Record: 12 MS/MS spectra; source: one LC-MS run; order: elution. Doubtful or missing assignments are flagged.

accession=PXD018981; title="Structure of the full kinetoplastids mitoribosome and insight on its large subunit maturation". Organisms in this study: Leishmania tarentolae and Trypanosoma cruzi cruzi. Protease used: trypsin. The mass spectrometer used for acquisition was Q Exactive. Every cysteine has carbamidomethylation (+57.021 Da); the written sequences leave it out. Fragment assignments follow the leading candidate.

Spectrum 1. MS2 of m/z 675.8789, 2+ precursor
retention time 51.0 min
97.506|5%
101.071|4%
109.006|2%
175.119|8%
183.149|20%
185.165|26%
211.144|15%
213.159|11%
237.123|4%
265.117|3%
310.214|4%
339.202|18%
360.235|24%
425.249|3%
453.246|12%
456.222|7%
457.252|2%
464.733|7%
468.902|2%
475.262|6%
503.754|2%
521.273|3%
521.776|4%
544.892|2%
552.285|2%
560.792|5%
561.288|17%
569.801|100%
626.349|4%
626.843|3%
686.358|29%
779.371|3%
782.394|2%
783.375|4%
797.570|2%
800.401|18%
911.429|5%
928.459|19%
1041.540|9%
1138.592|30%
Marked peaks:
- imm(Q), 101.071
- y1, 175.119
- internal LP-CO, 183.149
- a2, 185.165
- internal LP, 211.144
- b2, 213.159
- b3, 310.214
- internal PLQ, 339.202
- y3, 360.235
- internal PLQN, 453.246
- y8-NH3 2+, 456.222
- y4-H2O, 457.252
- y8 2+, 464.733
- y4, 475.262
- y9 2+, 521.273
- y9 2+ isotope, 521.776
- y10-NH3 2+, 561.288
- y10 2+, 569.801
- y11 2+, 626.349
- y6, 686.358
- y7-NH3, 783.375
- y7, 800.401
- y8-NH3, 911.429
- y8, 928.459
- y9, 1041.540
- y10, 1138.592
Peptide: VLPLQNPNN(+0.98)GKR (prob. 98%)
Mass error: +1.3 ppm
Explained intensity: 91%

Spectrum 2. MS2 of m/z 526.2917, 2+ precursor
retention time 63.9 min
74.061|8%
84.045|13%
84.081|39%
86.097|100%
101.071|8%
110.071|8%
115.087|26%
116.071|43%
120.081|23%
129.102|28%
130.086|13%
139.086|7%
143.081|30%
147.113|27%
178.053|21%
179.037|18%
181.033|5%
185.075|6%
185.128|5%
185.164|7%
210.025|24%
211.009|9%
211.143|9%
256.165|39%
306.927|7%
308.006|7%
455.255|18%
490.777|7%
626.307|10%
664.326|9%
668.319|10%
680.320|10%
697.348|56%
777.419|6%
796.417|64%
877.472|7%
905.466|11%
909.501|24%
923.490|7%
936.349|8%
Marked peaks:
- imm(Q-NH3), 84.045
- imm(K-NH3), 84.081
- imm(L/I), 86.097
- imm(Q), 101.071
- a2, 115.087
- y1-H2O, 129.102
- y1-NH3, 130.086
- b2, 143.081
- y1, 147.113
- internal AL, 185.128
- b3, 256.165
- y8 2+, 455.255
- y9 2+, 490.777
- y5, 626.307
- b7, 664.326
- y6-NH3, 680.320
- y6, 697.348
- y7, 796.417
- a9, 877.472
- b9, 905.466
- y8, 909.501
Peptide: AALVASELQK with a sodium ion in place of a proton (+21.982 Da) (unlocalised) (prob. 90%)

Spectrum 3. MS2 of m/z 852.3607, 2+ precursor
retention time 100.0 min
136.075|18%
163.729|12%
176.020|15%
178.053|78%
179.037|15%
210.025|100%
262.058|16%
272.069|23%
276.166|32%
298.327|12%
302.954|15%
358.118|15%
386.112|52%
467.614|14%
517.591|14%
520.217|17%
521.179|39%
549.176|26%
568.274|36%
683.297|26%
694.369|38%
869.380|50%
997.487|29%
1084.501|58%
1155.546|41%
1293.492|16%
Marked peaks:
- imm(Y), 136.075
- b2, 272.069
- y2, 276.166
- a3, 358.118
- b3, 386.112
- a4, 521.179
- b4, 549.176
- y4, 568.274
- y5, 683.297
- y6, 869.380
- y7, 997.487
- y8, 1084.501
- y9, 1155.546
Peptide: CQ(-17.03)NYASKWDYETR (prob. 50%); else CQN(-17.03)YASKWDYETR (prob. 25%)
Too few site-determining ions to place the modification firmly.

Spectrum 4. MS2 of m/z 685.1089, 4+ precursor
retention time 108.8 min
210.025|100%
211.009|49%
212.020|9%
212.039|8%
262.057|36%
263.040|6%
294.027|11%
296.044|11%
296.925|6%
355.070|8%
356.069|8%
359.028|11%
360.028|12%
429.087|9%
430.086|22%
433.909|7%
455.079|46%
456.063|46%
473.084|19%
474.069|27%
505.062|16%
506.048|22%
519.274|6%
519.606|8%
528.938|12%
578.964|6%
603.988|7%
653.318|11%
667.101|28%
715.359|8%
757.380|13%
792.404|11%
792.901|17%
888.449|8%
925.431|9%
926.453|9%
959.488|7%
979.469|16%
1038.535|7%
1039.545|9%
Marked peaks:
- b17 3+, 603.988
- b14-NH3 2+, 715.359
- b15 2+, 792.404
- b15 2+ isotope, 792.901
- b8, 888.449
- y8, 925.431
- b9, 959.488
- y9, 1038.535
- y9 isotope, 1039.545
Peptide: AFERELAAAKGNTSHIIMVEGQAYK selected as M+3 (prob. 30%)

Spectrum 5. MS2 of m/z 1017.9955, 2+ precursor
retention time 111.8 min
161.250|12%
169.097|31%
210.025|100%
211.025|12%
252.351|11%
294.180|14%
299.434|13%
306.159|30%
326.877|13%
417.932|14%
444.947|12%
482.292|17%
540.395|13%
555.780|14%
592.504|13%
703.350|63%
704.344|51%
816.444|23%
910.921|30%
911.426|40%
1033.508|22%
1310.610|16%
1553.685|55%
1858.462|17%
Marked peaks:
- b3-H2O, 294.180
- y2, 306.159
- b5, 482.292
- y6, 704.344
- y16 2+, 910.921
- y16 2+ isotope, 911.426
- y9, 1033.508
- y11, 1310.610
- y13, 1553.685
Peptide: LTPAVNENYTDIPVSN(+0.98)MR (prob. 35%); else LTPAVNEN(+0.98)YTDIPVSNMR (prob. 30%)
Too few site-determining ions to place the modification firmly.

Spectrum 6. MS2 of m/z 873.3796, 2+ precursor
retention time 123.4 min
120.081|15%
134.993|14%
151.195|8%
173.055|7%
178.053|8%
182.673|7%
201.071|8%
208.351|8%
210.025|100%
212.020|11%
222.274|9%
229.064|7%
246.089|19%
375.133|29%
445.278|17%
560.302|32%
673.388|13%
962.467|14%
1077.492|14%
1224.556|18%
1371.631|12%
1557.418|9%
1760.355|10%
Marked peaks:
- imm(F), 120.081
- internal N(+0.98)G, 173.055
- b2-NH3, 229.064
- b2, 246.089
- b3, 375.133
- y4, 445.278
- y5, 560.302
- y6, 673.388
- y8, 962.467
- y9, 1077.492
- y10, 1224.556
- y11, 1371.631
Peptide: MNEFFDCELN(+0.98)GQLK (prob. 99%)
Mass error: +0.6 ppm
Explained intensity: 51%

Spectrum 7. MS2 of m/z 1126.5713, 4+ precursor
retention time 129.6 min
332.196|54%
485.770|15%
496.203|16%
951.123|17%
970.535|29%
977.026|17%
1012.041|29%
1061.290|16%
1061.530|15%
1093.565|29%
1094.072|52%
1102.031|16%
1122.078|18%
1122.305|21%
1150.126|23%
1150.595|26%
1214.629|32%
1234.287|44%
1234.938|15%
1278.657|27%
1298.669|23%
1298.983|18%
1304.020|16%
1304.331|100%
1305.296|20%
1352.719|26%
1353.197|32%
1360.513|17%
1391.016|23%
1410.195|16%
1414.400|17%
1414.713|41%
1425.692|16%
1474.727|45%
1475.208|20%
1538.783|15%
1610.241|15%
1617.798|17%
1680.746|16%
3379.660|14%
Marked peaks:
- b3, 332.196
- y10 2+, 485.770
- y10, 970.535
- y19 2+, 1012.041
- y20 2+, 1093.565
- y20 2+ isotope, 1094.072
- b19 2+, 1102.031
- y21 2+, 1150.126
- y22 2+, 1214.629
- y33 3+, 1234.287
- y35 3+, 1304.331
- y25 2+, 1410.195
- b13, 1425.692
- y26 2+, 1474.727
- y27 2+, 1538.783
- y29 2+, 1617.798
Peptide: FLAMQPIHTEVSAKEDFQ(+0.98)EIYAQQQEQRALPSGVVSPTAR selected as M+2 (prob. 80%)

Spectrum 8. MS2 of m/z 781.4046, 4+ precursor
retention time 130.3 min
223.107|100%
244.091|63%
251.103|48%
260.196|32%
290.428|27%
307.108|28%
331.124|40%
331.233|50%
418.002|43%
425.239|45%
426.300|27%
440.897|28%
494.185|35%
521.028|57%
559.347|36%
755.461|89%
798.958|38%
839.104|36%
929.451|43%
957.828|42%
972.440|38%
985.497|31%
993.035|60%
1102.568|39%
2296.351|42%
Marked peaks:
- a2, 223.107
- b2, 251.103
- y2, 260.196
- internal SDQ, 331.124
- y3, 331.233
- internal PVLD, 425.239
- b4, 494.185
- y5, 559.347
- y7, 755.461
Peptide: YSDQLGDVKMESTAVSREQLQPVLDALK selected as M+2 (prob. 45%); else YSDQLGDVKMESTAVSREQLQ(+0.98)PVLDALK selected as M+1 (prob. 5%); else YSDQLGDVKMESTAVSREQ(+0.98)LQPVLDALK selected as M+1 (prob. 5%)
The 1 Da shift has two readings: isotope or deamidation.

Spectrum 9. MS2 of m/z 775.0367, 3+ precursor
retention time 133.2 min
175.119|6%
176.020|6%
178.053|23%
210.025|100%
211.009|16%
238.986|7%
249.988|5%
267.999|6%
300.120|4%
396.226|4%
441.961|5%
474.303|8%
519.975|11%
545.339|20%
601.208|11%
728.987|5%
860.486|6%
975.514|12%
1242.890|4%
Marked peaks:
- y1, 175.119
- internal PSD, 300.120
- y4, 474.303
- y5, 545.339
- internal PSDEGD, 601.208
- y8, 860.486
- y9, 975.514
Peptide: FTAAGLPSDEGDWDDSIATVVR selected as M+1 (prob. 60%)

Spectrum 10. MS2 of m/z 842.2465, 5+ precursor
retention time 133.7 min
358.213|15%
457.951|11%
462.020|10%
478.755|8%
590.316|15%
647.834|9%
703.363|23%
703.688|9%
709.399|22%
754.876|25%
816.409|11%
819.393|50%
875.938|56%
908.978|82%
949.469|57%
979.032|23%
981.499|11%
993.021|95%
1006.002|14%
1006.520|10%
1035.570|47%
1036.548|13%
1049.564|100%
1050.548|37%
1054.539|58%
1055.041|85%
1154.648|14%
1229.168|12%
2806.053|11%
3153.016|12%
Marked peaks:
- internal PLF, 358.213
- y11 2+, 590.316
- y12 2+, 647.834
- y19 3+, 703.363
- y7, 709.399
- y14 2+, 754.876
- y15 2+, 819.393
- y16 2+, 875.938
- b16 2+, 908.978
- y17 2+, 949.469
- b18 2+, 993.021
- y18 2+, 1006.002
- b19 2+, 1049.564
- y19 2+, 1054.539
- y19 2+ isotope, 1055.041
- b21 2+, 1154.648
Peptide: GLLPRVPGTPEQRNWDPAIPLFLEDVDEQGRPPPSVGR selected as M+2 (prob. 90%)
Explained intensity: 76%

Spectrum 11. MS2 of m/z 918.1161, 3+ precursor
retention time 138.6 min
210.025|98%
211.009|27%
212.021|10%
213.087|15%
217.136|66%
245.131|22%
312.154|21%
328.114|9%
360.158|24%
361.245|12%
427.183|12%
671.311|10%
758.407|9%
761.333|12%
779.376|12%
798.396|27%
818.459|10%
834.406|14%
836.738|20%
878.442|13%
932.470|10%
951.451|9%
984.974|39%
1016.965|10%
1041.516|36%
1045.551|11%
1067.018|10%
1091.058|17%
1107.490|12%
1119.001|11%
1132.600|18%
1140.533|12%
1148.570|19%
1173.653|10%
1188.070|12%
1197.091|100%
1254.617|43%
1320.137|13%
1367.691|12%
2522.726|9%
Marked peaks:
- internal DP, 213.087
- a2, 217.136
- b2, 245.131
- internal PDV, 312.154
- internal DPD, 328.114
- b3, 360.158
- y3, 361.245
- internal DPDV, 427.183
- b6, 671.311
- b13 2+, 761.333
- y21 3+, 798.396
- y22 3+, 836.738
- y16-H2O 2+, 932.470
- y17 2+, 984.974
- y18 2+, 1041.516
- b19 2+, 1067.018
- y19 2+, 1091.058
- b10, 1107.490
- y10, 1132.600
- y20 2+, 1148.570
- y21-H2O 2+, 1188.070
- y21 2+, 1197.091
- y22 2+, 1254.617
- y23 2+, 1320.137
Peptide: IMDPDVISVDHYNVAQDVVQMLTK with a sodium ion in place of a proton (+21.982 Da) (unlocalised) (prob. 90%)

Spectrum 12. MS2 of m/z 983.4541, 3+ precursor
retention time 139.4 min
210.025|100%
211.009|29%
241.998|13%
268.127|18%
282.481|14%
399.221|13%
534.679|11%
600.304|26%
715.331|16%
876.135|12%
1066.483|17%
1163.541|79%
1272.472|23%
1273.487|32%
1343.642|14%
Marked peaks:
- internal PSTI, 399.221
- y6, 600.304
- y7, 715.331
- y10, 1066.483
- y11, 1163.541
- b9, 1272.472
Peptide: EWTHGEWCWPSTILPGFFDAPDAAR selected as M+2 (prob. 60%)